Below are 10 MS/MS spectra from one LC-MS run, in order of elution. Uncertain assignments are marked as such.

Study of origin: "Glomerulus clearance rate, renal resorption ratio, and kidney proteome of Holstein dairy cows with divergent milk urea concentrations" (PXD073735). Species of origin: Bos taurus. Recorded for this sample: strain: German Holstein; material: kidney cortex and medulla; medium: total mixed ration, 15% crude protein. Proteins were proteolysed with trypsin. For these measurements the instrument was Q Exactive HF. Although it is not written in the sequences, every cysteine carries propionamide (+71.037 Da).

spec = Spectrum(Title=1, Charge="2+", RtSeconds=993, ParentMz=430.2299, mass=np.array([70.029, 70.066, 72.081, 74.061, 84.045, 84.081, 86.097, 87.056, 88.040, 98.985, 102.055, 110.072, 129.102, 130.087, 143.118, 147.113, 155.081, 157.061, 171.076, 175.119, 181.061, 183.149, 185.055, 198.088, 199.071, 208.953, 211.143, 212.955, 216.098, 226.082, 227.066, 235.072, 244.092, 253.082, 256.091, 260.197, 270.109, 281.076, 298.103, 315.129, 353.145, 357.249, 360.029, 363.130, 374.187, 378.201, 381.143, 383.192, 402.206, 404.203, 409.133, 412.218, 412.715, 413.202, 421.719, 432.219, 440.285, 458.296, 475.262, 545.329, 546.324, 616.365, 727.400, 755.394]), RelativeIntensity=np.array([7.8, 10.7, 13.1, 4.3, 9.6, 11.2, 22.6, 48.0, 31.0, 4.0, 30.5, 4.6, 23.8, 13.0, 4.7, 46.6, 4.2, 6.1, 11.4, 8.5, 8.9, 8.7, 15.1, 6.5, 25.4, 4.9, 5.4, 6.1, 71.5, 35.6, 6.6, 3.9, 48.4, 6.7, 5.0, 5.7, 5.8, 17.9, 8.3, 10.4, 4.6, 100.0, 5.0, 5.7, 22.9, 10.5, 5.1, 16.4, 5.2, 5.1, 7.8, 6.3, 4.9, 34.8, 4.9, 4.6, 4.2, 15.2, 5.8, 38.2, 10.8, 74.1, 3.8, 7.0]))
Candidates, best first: {"NEASTPLK": 0.99}
Precursor mass error: +0.6 ppm; Taxon: Bos taurus; Order taken from the database: N1-E2
Fragment assignments:
mz,ion
70.066,imm. P
74.061,imm. T
84.045,imm. E-H2O
84.081,imm. K-NH3
86.097,imm. L/I
87.056,a1
102.055,imm. E
129.102,y1-H2O
130.087,y1-NH3
147.113,y1
183.149,int PL-CO
211.143,int PL
216.098,a2
226.082,b2-H2O
227.066,b2-NH3
244.092,b2
260.197,y2
298.103,b3-NH3
315.129,b3
357.249,y3
421.719,prec-NH3++
440.285,y4-H2O
458.296,y4
545.329,y5
616.365,y6
727.400,y7-H2O

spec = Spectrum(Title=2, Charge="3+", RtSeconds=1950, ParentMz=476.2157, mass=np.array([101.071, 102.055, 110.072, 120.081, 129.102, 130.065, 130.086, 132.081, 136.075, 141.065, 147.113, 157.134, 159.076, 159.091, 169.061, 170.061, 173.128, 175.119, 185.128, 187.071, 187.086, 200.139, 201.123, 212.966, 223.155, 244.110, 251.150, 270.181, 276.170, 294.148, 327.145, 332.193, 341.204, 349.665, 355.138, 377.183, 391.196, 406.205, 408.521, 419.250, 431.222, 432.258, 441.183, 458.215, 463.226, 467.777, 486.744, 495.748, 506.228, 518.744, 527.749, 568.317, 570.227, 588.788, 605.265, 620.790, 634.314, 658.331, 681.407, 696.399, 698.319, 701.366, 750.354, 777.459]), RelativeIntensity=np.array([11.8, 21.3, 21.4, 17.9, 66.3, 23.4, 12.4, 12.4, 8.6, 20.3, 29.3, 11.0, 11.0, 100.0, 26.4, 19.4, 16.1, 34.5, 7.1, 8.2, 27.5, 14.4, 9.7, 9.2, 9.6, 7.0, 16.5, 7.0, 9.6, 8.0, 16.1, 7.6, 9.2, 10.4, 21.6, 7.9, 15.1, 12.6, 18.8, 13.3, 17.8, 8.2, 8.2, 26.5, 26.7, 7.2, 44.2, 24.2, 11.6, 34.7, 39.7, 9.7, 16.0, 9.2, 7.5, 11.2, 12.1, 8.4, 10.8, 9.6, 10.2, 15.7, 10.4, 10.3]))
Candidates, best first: {"EGWENLKEM(ox)M(ox)K": 0.99}
Precursor mass error: -1.1 ppm; Taxon: Bos taurus; Order taken from the database: E1-G2
Fragment assignments:
mz,ion
102.055,a1
129.102,y1-H2O
130.086,y1-NH3
147.113,y1
159.076,a2
159.091,imm. W
169.061,b2-H2O
187.071,b2
294.148,y2
349.665,y5++
355.138,b3-H2O
377.183,y3-CH4SO
406.205,y6++
441.183,y3
463.226,y7++
495.748,y8-CH4SO++
506.228,y4-CH4SO
518.744,y8-H2O++
527.749,y8++
570.227,y4
588.788,y9-CH4SO++
620.790,y9++
698.319,y5

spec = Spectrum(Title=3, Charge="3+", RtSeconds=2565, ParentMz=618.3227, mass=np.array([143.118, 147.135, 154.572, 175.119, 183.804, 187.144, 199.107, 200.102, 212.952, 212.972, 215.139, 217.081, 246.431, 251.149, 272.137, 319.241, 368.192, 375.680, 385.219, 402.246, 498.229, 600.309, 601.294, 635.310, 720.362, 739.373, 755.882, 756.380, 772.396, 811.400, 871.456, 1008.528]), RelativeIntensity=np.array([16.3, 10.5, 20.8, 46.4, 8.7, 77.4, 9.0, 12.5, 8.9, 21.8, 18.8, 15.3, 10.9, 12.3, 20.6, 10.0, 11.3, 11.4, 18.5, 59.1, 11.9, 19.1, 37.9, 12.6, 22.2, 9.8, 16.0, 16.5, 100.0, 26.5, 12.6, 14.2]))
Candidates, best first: {"TLQAGLSSSHVPNGESLR": 0.90}
Precursor mass error: +1.3 ppm; Taxon: Bos taurus; Order taken from the database: T1-L2, G5-L6, P12-L17
Fragment assignments:
mz,ion
175.119,y1
187.144,a2
200.102,int QA
215.139,b2
217.081,int ES
368.192,int VPNG
635.310,y12++
720.362,y14++
755.882,y15++
756.380,y15++ M+1
772.396,y7
811.400,y16-NH3++
871.456,y8
1008.528,y9

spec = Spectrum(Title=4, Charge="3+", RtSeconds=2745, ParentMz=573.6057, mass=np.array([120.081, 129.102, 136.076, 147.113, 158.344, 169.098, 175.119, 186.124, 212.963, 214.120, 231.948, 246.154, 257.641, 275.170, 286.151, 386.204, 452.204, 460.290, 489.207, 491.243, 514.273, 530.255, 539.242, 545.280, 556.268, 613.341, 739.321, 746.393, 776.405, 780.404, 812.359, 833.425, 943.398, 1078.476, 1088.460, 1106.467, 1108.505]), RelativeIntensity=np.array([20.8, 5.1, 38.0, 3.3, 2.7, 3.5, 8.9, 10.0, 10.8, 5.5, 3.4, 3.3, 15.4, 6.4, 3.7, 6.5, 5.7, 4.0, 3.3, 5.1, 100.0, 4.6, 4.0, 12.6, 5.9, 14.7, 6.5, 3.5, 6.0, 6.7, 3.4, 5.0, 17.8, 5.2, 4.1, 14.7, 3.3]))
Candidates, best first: {"WHQTADFGYVPNQR": 0.99}
Precursor mass error: -0.5 ppm; Taxon: Bos taurus; Order taken from the database: W1-Q3, T4-D6, P11-Q13
Fragment assignments:
mz,ion
120.081,imm. F
136.076,imm. Y
175.119,y1
257.641,y4++
286.151,y2-NH3
452.204,b3
514.273,y4
613.341,y5
739.321,b6
776.405,y6
833.425,y7
943.398,b8
1078.476,a9
1088.460,b9-H2O
1106.467,b9

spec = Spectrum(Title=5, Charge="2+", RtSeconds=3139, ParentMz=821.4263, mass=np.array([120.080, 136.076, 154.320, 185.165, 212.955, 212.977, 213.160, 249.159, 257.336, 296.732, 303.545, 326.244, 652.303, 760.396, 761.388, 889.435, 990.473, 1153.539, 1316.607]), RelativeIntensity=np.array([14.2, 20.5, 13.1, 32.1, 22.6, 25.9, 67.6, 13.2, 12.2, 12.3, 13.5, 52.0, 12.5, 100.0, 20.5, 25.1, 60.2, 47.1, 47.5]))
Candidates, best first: {"VILYYTEPSSQVSR": 0.90}
Precursor mass error: -1.8 ppm; Taxon: Bos taurus; Order taken from the database: V1-I2, P8-R14
Fragment assignments:
mz,ion
136.076,imm. Y
185.165,a2
213.160,b2
326.244,b3
760.396,y7
889.435,y8
990.473,y9
1153.539,y10
1316.607,y11

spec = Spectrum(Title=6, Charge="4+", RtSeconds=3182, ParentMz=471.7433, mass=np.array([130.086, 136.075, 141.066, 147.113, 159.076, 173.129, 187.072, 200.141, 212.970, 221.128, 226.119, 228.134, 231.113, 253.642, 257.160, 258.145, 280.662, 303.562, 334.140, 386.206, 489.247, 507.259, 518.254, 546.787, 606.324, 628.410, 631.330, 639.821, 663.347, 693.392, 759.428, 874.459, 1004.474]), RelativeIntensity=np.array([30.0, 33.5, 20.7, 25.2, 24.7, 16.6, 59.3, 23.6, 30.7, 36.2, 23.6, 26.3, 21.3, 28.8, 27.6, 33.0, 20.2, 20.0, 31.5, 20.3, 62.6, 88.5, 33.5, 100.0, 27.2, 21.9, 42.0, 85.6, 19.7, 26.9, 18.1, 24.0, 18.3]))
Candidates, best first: {"KYGASVGEFADKLNEQK": 0.99}
Precursor mass error: +0.8 ppm; Taxon: Bos taurus; Order taken from the database: K1-S5, F9-A10, N14-Q16
Fragment assignments:
mz,ion
130.086,y1-NH3
136.075,imm. Y
141.066,int AS-H2O
147.113,y1
159.076,int AS
187.072,int GE
200.141,int LN-CO
228.134,int LN
257.160,y2-H2O
258.145,y2-NH3
334.140,int GEF
386.206,y3-H2O
489.247,b5-H2O
507.259,b5
518.254,y4
546.787,y9++
606.324,b6
631.330,y5
639.821,y11++
663.347,b7
759.428,y6
874.459,y7

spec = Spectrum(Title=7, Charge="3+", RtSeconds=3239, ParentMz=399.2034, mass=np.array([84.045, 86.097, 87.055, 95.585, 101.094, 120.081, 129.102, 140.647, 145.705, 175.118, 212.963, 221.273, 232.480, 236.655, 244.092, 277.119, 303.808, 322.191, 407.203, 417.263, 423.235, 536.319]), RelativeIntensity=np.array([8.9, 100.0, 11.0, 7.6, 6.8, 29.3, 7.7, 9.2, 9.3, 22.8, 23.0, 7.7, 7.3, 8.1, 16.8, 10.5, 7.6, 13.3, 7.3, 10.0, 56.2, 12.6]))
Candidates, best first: {"NEIDSTLTFR": 0.99}
Precursor mass error: +0.3 ppm; Taxon: Bos taurus; Order taken from the database: N1-E2, I3-T6
Fragment assignments:
mz,ion
84.045,imm. E-H2O
86.097,imm. L/I
87.055,a1
120.081,imm. F
175.118,y1
244.092,b2
322.191,y2
423.235,y3
536.319,y4

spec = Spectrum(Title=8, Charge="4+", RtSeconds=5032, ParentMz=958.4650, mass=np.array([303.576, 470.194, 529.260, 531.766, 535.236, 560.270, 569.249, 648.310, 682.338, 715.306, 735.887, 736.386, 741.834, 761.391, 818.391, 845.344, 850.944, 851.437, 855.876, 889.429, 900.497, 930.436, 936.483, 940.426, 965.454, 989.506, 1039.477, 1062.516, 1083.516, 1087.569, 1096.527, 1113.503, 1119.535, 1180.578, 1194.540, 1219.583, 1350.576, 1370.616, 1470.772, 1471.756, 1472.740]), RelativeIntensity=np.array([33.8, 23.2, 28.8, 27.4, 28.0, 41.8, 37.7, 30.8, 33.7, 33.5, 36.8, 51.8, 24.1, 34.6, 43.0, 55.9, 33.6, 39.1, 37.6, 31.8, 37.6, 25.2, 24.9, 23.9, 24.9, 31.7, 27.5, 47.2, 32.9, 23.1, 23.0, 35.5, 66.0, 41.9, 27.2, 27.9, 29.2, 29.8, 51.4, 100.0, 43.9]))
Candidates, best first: {"ASSTGMIIMDDVEVPEENVLPGVSGLAGPFGCLNNAR": 0.60}
Fragment assignments:
mz,ion
531.766,y9++
560.270,y10++
648.310,b7
682.338,int PEENVL
761.391,b8
818.391,y7
850.944,y17++
965.454,y8
1062.516,y9
1119.535,y10
1350.576,b13

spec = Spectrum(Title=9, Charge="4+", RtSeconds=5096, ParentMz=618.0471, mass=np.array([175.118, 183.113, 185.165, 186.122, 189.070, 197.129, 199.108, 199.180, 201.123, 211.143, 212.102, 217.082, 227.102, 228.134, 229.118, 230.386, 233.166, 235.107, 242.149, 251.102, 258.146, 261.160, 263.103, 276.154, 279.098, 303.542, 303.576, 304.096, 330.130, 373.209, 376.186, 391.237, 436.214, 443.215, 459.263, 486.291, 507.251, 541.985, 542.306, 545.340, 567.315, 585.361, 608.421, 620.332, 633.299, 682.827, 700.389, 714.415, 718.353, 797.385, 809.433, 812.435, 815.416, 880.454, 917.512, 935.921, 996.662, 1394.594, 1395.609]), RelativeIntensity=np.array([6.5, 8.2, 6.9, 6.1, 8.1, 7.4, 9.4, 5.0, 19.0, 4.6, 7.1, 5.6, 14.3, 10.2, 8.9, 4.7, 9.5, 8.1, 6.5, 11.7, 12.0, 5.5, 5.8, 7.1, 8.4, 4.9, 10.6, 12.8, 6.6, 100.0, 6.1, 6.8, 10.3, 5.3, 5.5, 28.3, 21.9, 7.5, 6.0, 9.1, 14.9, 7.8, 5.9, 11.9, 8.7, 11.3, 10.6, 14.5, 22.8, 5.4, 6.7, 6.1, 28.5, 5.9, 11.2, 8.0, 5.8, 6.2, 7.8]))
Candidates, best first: {"GMDYLFSQHDLSFLDDVIPEK": 0.90}
Precursor mass error: +0.9 ppm; Taxon: Bos taurus; Order taken from the database: G1-M2, Y4-S12, F13-L14, E20-K21
Fragment assignments:
mz,ion
189.070,b2
258.146,y2-H2O
276.154,y2
304.096,b3
330.130,int DDV
373.209,y3
376.186,int FLD
443.215,int LDDV
486.291,y4
585.361,y5
700.389,y6
815.416,y7
1394.594,b12
1395.609,b12 M+1

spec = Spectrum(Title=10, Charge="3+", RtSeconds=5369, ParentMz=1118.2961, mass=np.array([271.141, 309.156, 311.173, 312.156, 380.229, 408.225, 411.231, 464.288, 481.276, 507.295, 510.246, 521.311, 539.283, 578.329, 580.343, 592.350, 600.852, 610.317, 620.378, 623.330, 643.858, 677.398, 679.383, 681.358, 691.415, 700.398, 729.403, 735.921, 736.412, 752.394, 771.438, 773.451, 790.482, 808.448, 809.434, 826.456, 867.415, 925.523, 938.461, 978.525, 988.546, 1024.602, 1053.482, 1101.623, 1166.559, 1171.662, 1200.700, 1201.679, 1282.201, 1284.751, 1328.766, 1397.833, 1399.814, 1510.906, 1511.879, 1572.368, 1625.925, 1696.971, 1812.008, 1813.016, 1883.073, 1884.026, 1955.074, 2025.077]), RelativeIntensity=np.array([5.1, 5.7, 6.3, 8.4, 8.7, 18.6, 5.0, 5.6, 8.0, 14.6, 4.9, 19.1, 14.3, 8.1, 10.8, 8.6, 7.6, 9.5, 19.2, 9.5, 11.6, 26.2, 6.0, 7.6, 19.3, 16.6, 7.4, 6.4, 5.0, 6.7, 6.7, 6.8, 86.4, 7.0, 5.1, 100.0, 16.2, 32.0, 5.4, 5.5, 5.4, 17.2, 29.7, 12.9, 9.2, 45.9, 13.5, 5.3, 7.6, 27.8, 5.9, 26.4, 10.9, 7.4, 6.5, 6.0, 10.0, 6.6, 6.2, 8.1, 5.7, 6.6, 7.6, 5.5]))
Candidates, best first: {"LPPNVVAVPDVVQAAADADILIFVVPHQFIGK": 0.95}
Precursor mass error: +2.1 ppm; Taxon: Bos taurus; Order taken from the database: L1-V5, P9-V11, F29-K32
Fragment assignments:
mz,ion
271.141,int QAA
309.156,int PPN
311.173,int PNV
312.156,int VPD
408.225,int PPNV
464.288,y4
481.276,int PNVVA
507.295,int PPNVV
510.246,int PHQF
521.311,b5
539.283,int PDVVQ
578.329,int PPNVVA
580.343,int PNVVAV
592.350,y5
610.317,int PDVVQA
620.378,b6
623.330,int PHQFI
691.415,b7
729.403,y6
773.451,b8-NH3
790.482,b8
809.434,y7-NH3
826.456,y7
925.523,y8
1024.602,y9
1101.623,b11
1171.662,y10
1200.700,b12
1282.201,y24++
1284.751,y11
1328.766,b13
1397.833,y12
1399.814,b14
1510.906,y13
1625.925,y14
1696.971,y15
1812.008,y16
1813.016,y16 M+1
1883.073,y17